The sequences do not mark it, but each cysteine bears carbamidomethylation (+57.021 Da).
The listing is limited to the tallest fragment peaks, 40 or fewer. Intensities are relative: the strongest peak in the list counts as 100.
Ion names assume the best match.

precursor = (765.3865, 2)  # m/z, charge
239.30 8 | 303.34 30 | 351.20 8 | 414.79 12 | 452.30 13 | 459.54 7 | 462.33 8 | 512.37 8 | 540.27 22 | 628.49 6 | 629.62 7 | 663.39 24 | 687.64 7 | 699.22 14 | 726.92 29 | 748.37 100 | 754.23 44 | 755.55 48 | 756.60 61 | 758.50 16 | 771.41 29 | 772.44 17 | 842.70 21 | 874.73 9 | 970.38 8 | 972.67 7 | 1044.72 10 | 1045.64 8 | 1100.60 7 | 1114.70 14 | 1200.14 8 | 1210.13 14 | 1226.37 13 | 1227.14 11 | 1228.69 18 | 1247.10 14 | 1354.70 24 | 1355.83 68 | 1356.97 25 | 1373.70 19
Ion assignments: y2 +KR at 303.34, y9 at 1044.72, y12 +EEA at 1373.70, y12 2+ at 687.64, b7 at 771.41, b9 +AQ at 970.38, b12 +QQ(deam)K at 1355.83, b5-NH3 at 540.27, b7-NH3 at 754.23, a6 at 628.49, precursor-H2O 2+ at 756.60, b7 isotope at 772.44, y9 isotope at 1045.64, b12 isotope at 1356.97
Peptide: REEAAVDAQQQ(deam)KR (toss-up); else REEAAVDAQQQKR via the M+1 peak (long shot); else REEAAVDAQQ(deam)QKR (long shot)

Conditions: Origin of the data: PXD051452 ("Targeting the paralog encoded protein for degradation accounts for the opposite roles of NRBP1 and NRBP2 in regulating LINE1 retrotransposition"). Sample origin: Homo sapiens. Recorded for this sample: strain: MCF-7; material: cells; extract: immunoprecipitate, in-gel trypsin digest. Proteolysis was carried out with trypsin. MS2 resolution: low (0.5 m/z tolerance).